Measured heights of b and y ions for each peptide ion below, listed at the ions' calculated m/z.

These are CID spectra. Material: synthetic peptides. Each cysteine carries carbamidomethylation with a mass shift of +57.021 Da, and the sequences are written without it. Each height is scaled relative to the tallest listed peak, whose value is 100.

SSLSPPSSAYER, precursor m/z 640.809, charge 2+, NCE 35
288.155  3 "b3"
304.162  1 "y2"
356.667  1 "y6²⁺"
375.187  26 "b4"
405.193  1 "y7²⁺"
453.719  86 "y8²⁺"
467.225  3 "y3"
472.240  2 "b5"
497.235  17 "y9²⁺"
538.262  2 "y4"
553.777  14 "y10²⁺"
569.293  1 "b6"
597.293  1 "y11²⁺"
625.294  2 "y5"
656.325  1 "b7"
712.326  1 "y6"
743.357  1 "b8"
809.379  9 "y7"
814.394  2 "b9"
906.432  100 "y8"
977.457  1 "b10"
993.464  22 "y9"
1106.500  2 "b11"
1106.548  2 "y10"

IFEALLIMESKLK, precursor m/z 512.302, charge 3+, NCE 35
147.113  1 "y1"
194.650  1 "y3²⁺"
238.166  1 "y4²⁺"
260.197  1 "y2"
261.160  8 "b2"
368.207  1 "y6²⁺"
388.292  1 "y3"
390.202  1 "b3"
424.749  1 "y7²⁺"
461.239  1 "b4"
475.324  1 "y4"
481.291  1 "y8²⁺"
537.833  1 "y9²⁺"
573.352  8 "y10²⁺"
574.324  2 "b5"
604.366  2 "y5"
638.354  100 "b11²⁺"
687.408  2 "b6"
694.897  1 "b12²⁺"
711.407  51 "y12²⁺"
735.407  3 "y6"
800.492  1 "b7"
848.491  1 "y7"
931.532  1 "b8"
961.575  1 "y8"
1060.575  1 "b9"
1074.659  1 "y9"
1145.696  1 "y10"
1147.607  1 "b10"
1275.702  1 "b11"

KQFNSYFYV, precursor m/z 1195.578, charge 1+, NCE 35
404.229  3 "b3"
428.218  1 "y3"
518.272  2 "b4"
591.281  1 "y4"
605.304  11 "b5"
678.313  1 "y5"
768.367  26 "b6"
792.356  1 "y6"
915.436  63 "b7"
939.425  4 "y7"
1067.483  7 "y8"
1078.499  100 "b8"

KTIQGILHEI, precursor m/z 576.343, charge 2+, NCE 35
230.150  2 "b2"
261.145  4 "y2"
312.689  1 "y5²⁺"
321.203  1 "b6²⁺"
341.200  3 "y6²⁺"
343.234  3 "b3"
398.203  16 "y3"
405.229  1 "y7²⁺"
446.274  94 "b8²⁺"
461.771  2 "y8²⁺"
471.293  4 "b4"
510.795  69 "b9²⁺"
511.287  100 "y4"
528.314  3 "b5"
624.372  7 "y5"
641.398  10 "b6"
681.393  16 "y6"
754.482  29 "b7"
809.452  6 "y7"
891.541  23 "b8"
922.536  10 "y8"
1020.584  2 "b9"
1023.583  18 "y9"

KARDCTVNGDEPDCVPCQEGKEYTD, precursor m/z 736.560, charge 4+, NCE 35
211.104  1 "b5³⁺"
235.092  4 "y2"
236.137  1 "b4²⁺"
244.787  1 "b6³⁺"
315.824  1 "b8³⁺"
316.153  1 "b5²⁺"
328.150  1 "y5²⁺"
334.831  1 "b9³⁺"
356.240  1 "b3"
366.677  1 "b6²⁺"
373.173  1 "b10³⁺"
398.156  2 "y3"
416.188  1 "b11³⁺"
416.211  1 "b7²⁺"
421.182  1 "y7²⁺"
448.538  1 "b12³⁺"
471.267  1 "b4"
473.232  1 "b8²⁺"
485.212  1 "y8²⁺"
486.881  1 "b13³⁺"
501.743  1 "b9²⁺"
527.198  2 "y4"
540.224  3 "b14³⁺"
559.256  2 "b10²⁺"
565.227  2 "y9²⁺"
573.247  11 "b15³⁺"
613.753  32 "y10²⁺"
623.778  8 "b11²⁺"
631.298  1 "b5"
655.293  1 "y5"
658.942  4 "b17³⁺"
663.288  4 "y11²⁺"
672.304  6 "b12²⁺"
701.628  9 "b18³⁺"
712.315  8 "y6"
729.818  1 "b13²⁺"
743.303  1 "y12²⁺"
744.642  2 "b19³⁺"
806.347  8 "b21³⁺"
809.833  31 "b14²⁺"
831.414  1 "b7"
841.357  4 "y7"
849.362  34 "b22³⁺"
859.367  100 "b15²⁺"
903.716  27 "b23³⁺"
907.893  1 "b16²⁺"
913.864  1 "y15²⁺"
915.367  1 "y23³⁺"
939.046  4 "y24³⁺"
945.457  1 "b8"
969.416  2 "y8"
971.378  1 "y16²⁺"
987.909  2 "b17²⁺"
1002.479  1 "b9"
1051.938  1 "b18²⁺"
1106.444  1 "y19²⁺"
1116.459  1 "b19²⁺"
1117.505  1 "b10"
1129.447  1 "y9"
1144.970  1 "b20²⁺"
1226.499  15 "y10"
1325.568  1 "y11"
1343.601  1 "b12"
1485.599  1 "y12"

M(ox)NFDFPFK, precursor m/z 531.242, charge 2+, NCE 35
262.086  35 "b2"
294.181  14 "y2"
327.168  2 "y5²⁺"
391.234  100 "y3"
400.703  10 "y6²⁺"
409.154  40 "b3"
457.724  10 "y7²⁺"
524.181  55 "b4"
538.302  70 "y4"
653.329  98 "y5"
671.249  17 "b5"
768.302  5 "b6"
800.398  83 "y6"
914.441  19 "y7"
915.371  17 "b7"

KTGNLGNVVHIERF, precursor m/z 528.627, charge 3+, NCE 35
166.086  1 "y1"
201.111  1 "b4²⁺"
226.119  1 "y3²⁺"
230.150  1 "b2"
257.653  1 "b5²⁺"
286.164  1 "b6²⁺"
287.171  1 "b3"
322.187  7 "y2"
343.185  3 "b7²⁺"
351.190  61 "y5²⁺"
392.719  6 "b8²⁺"
400.724  17 "y6²⁺"
401.214  17 "b4"
442.253  1 "b9²⁺"
450.259  4 "y7²⁺"
451.230  23 "y3"
507.280  5 "y8²⁺"
510.783  29 "b10²⁺"
514.298  5 "b5"
535.791  12 "y9²⁺"
564.314  49 "y4"
567.325  8 "b11²⁺"
571.320  2 "b6"
592.333  13 "y10²⁺"
631.846  4 "b12²⁺"
649.354  5 "y11²⁺"
677.865  37 "y12²⁺"
685.363  14 "b7"
701.373  100 "y5"
709.897  2 "b13²⁺"
728.389  91 "y13²⁺"
784.431  28 "b8"
800.441  24 "y6"
883.500  21 "b9"
899.510  4 "y7"
1013.553  3 "y8"
1020.559  1 "b10"
1070.574  6 "y9"
1183.658  1 "y10"
1262.685  1 "b12"
1297.701  1 "y11"
1354.723  1 "y12"

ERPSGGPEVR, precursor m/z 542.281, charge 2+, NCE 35
175.119  8 "y1"
274.187  76 "y2"
286.151  17 "b2"
341.169  1 "b7²⁺"
383.204  1 "b3"
399.709  12 "y8²⁺"
403.230  1 "y3"
405.691  1 "b8²⁺"
455.225  1 "b9²⁺"
470.236  1 "b4"
477.759  100 "y9²⁺"
500.283  2 "y4"
527.257  2 "b5"
557.304  2 "y5"
584.279  2 "b6"
614.326  5 "y6"
681.331  10 "b7"
701.358  3 "y7"
798.410  65 "y8"
810.374  82 "b8"
909.442  9 "b9"

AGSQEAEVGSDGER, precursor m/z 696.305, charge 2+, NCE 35
216.098  1 "b3"
304.162  1 "y2"
344.156  3 "b4"
360.170  1 "y7²⁺"
361.183  10 "y3"
460.209  1 "y9²⁺"
473.199  8 "b5"
476.210  9 "y4"
524.731  1 "y10²⁺"
544.236  8 "b6"
563.242  18 "y5"
588.760  4 "y11²⁺"
620.263  100 "y6"
632.276  7 "y12²⁺"
660.787  1 "y13²⁺"
673.279  18 "b7"
719.332  50 "y7"
772.347  35 "b8"
829.369  9 "b9"
848.374  32 "y8"
916.401  4 "b10"
919.412  37 "y9"
1031.428  7 "b11"
1048.454  16 "y10"
1088.449  1 "b12"
1176.513  1 "y11"
1217.492  3 "b13"
1263.545  1 "y12"

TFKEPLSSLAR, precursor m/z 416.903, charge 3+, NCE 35
175.119  5 "y1"
180.124  1 "y3²⁺"
189.113  1 "b3²⁺"
223.640  7 "y4²⁺"
246.156  19 "y2"
249.123  19 "b2"
267.156  25 "y5²⁺"
302.160  10 "b5²⁺"
358.703  91 "b6²⁺"
359.240  91 "y3"
372.224  2 "y7²⁺"
377.218  2 "b3"
402.219  37 "b7²⁺"
436.745  7 "y8²⁺"
446.272  42 "y4"
500.793  100 "y9²⁺"
502.277  8 "b9²⁺"
506.261  3 "b4"
533.304  93 "y5"
537.795  2 "b10²⁺"
574.327  15 "y10²⁺"
603.314  14 "b5"
646.388  1 "y6"
716.398  19 "b6"
743.441  1 "y7"
803.430  3 "b7"
872.484  1 "y8"
890.462  2 "b8"

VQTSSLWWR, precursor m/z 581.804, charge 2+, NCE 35
175.119  1 "y1"
228.134  22 "b2"
329.182  7 "b3"
361.198  13 "y2"
416.214  2 "b4"
417.716  1 "y6²⁺"
468.240  1 "y7²⁺"
503.246  2 "b5"
532.270  7 "y8²⁺"
547.278  16 "y3"
616.330  5 "b6"
660.362  6 "y4"
747.394  10 "y5"
802.409  5 "b7"
834.426  21 "y6"
935.473  100 "y7"
988.489  3 "b8"
1063.532  1 "y8"